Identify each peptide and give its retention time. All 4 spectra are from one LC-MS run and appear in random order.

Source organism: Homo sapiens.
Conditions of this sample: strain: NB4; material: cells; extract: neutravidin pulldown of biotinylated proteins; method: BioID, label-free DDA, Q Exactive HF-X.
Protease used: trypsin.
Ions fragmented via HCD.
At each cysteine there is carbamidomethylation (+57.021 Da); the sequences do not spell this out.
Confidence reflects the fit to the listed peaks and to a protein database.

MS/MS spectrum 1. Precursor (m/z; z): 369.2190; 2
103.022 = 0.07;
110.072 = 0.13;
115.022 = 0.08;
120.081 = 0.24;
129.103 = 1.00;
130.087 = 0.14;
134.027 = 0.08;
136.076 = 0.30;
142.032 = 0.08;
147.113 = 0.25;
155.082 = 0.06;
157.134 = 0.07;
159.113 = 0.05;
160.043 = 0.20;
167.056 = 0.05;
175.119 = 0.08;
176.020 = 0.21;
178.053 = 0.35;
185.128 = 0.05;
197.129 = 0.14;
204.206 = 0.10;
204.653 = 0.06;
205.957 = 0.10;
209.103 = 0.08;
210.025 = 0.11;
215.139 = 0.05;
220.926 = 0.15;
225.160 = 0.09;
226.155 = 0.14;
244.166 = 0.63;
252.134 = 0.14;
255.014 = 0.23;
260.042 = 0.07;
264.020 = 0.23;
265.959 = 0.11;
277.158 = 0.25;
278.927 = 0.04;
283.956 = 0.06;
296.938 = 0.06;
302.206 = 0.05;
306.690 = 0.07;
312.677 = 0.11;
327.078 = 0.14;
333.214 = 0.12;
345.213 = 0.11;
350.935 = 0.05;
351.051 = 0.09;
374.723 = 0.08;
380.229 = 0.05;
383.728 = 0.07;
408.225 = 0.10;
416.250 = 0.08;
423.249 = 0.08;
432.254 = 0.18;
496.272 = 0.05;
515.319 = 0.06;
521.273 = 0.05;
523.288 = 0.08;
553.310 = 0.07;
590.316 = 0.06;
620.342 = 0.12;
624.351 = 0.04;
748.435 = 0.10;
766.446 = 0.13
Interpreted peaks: {"147.11": "y1+", "345.21": "y3+", "416.25": "y4+", "553.31": "y5+", "277.16": "y5++", "624.35": "y6+", "312.68": "y6++", "185.13": "b2+", "129.10": "y1-H2O+", "130.09": "y1-NH3+", "157.13": "a2+", "110.07": "H immonium"}
Suggested sequence: LAHAPTK
Confidence: 90%
Other contenders: LAHATPK - 5%
Two adjacent residues could be the other way round.
RT: 26.1 min

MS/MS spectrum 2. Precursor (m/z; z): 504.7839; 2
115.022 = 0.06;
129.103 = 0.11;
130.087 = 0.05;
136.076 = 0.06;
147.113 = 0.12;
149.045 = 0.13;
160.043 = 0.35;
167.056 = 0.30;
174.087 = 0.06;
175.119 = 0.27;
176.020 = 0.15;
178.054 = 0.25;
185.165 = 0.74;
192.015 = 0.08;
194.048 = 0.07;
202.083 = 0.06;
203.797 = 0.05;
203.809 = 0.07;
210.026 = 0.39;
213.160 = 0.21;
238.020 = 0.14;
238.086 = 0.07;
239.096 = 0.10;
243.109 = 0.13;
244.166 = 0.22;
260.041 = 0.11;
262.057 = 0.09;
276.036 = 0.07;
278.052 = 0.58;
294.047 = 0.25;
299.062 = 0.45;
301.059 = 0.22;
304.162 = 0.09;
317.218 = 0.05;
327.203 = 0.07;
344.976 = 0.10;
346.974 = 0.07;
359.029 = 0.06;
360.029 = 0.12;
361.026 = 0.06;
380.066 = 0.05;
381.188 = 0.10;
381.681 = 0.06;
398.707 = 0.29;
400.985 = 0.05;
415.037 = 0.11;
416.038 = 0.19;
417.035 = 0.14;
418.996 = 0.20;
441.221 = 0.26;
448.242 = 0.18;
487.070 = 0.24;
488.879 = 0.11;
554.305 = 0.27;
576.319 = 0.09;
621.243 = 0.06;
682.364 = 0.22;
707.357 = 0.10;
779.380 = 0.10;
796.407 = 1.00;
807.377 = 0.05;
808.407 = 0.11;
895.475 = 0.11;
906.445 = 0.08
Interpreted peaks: {"175.12": "y1+", "304.16": "y2+", "441.22": "y3+", "554.31": "y4+", "682.36": "y5+", "796.41": "y6+", "398.71": "y6++", "895.48": "y7+", "448.24": "y7++", "213.16": "b2+", "327.20": "b3+", "779.38": "y6-NH3+", "185.17": "a2+"}
Suggested sequence: LVNQLHER
Confidence: 99%
RT: 21.3 min

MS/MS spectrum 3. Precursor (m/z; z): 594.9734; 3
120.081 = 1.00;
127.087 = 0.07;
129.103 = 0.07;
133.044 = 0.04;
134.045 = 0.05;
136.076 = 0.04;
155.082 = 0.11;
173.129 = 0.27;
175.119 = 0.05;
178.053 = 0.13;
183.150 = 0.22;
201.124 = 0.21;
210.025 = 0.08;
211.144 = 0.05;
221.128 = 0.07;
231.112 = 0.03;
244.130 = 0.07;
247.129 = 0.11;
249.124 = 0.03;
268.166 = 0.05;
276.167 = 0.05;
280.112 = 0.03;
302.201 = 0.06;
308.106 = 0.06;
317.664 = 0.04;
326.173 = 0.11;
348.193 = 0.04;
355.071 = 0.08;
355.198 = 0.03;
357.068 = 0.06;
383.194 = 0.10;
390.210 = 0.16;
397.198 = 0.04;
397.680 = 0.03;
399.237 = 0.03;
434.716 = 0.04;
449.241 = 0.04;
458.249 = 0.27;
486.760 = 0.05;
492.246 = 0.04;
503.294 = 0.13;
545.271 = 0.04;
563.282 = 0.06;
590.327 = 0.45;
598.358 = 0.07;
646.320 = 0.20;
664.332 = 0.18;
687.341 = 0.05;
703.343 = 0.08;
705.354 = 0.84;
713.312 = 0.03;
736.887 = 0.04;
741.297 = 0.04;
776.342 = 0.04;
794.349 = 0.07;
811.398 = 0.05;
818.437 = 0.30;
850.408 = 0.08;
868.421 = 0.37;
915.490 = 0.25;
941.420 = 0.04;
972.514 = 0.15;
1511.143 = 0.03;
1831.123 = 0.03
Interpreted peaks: {"175.12": "y1+", "276.17": "y2+", "390.21": "y3+", "503.29": "y4+", "590.33": "y5+", "705.35": "y6+", "818.44": "y7+", "915.49": "y8+", "458.25": "y8++", "972.51": "y9+", "486.76": "y9++", "244.13": "b2+", "492.25": "b4+", "563.28": "b5+", "664.33": "b6+", "811.40": "b7+", "868.42": "b8+", "434.72": "b8++", "687.34": "y6-H2O+", "449.24": "y8-H2O++", "545.27": "b5-H2O+", "646.32": "b6-H2O+", "397.20": "b7-H2O++", "850.41": "b8-H2O+", "127.09": "internal-GP-CO", "155.08": "internal-GP", "173.13": "internal-SL-CO", "183.15": "internal-PL-CO", "201.12": "internal-SL", "211.14": "internal-PL", "221.13": "internal-FT-CO", "231.11": "internal-FT-H2O", "249.12": "internal-FT", "268.17": "internal-GPL", "326.17": "internal-PLD", "383.19": "internal-GPLD", "120.08": "F immonium"}
Suggested sequence: KDFTATFGPLDSLNTR
Confidence: 99%
RT: 78.3 min

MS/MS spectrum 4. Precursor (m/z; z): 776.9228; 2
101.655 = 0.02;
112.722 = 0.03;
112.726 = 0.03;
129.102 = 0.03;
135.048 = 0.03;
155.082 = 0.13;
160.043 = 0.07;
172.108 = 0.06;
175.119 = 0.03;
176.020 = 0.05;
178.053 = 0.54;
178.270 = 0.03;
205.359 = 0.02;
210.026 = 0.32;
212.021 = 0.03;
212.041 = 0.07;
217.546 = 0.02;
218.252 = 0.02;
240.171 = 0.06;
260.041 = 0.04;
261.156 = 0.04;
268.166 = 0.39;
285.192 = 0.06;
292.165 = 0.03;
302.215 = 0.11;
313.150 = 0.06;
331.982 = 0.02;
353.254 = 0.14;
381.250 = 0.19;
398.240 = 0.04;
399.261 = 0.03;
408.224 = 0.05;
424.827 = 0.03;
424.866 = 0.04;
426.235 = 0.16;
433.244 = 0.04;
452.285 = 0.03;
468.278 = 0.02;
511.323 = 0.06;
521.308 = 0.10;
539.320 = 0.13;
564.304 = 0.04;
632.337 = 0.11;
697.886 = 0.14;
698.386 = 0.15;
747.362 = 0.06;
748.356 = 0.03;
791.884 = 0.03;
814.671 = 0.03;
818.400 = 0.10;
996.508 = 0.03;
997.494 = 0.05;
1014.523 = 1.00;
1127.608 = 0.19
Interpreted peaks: {"261.16": "y2+", "632.34": "y6+", "747.36": "y7+", "818.40": "y8+", "1014.52": "y10+", "1127.61": "y11+", "564.30": "y11++", "697.89": "y14++", "313.15": "b4+", "426.24": "b5+", "539.32": "b6+", "129.10": "y1-H2O+", "996.51": "y10-H2O+", "997.49": "y10-NH3+", "408.22": "b5-H2O+", "521.31": "b6-H2O+", "398.24": "a5+", "511.32": "a6+", "155.08": "internal-PG", "268.17": "internal-PGL", "381.25": "internal-PGLL", "698.39": "y14++ M+1"}
Suggested sequence: ASPGLLPVAN[+0.9840]GNSLNK
Confidence: 98%
RT: 64.6 min